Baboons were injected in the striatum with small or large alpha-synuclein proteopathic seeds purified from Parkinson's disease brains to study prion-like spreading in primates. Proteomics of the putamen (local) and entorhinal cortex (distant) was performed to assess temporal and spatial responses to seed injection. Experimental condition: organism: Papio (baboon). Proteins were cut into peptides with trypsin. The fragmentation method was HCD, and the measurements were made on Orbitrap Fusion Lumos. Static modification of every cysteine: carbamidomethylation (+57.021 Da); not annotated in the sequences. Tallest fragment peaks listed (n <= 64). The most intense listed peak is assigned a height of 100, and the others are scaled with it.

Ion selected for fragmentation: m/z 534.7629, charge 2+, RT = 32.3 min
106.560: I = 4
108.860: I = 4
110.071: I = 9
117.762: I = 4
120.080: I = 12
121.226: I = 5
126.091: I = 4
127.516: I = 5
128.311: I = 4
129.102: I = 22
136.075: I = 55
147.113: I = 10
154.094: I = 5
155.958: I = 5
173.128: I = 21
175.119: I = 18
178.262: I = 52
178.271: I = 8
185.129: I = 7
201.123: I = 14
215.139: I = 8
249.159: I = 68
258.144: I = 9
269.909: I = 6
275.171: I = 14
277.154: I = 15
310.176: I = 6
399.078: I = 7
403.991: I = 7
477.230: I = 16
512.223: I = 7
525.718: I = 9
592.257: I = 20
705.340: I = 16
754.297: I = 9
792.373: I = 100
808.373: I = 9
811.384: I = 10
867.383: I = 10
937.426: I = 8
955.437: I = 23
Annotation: 147.11 = y1 +K | 275.17 = y2 +Q | 477.23 = y4 +SD | 592.26 = y5 +D | 705.34 = y6 +L | 792.37 = y7 +S | 955.44 = y8 +Y | 277.15 = b2 +LY | 129.10 = y1-18 | 258.14 = y2-17 | 937.43 = y8-18 | 249.16 = a2 | 173.13 = internal SL-28 | 201.12 = internal SL | 136.08 = imm Y
Putative IDs:
* LYSLDSDQK - 0.99
Modifications: none | Elemental formula: C46H73N11O18 | Error: -2.1 ppm | Explained intensity: 64% | Bonds covered: 7 of 8 | From protein: AP-3 complex subunit beta (AP3B2, A0A2I3LMT2) | Neutral mass: 1067.511 Da | Order not shown by the fragments: S6-D7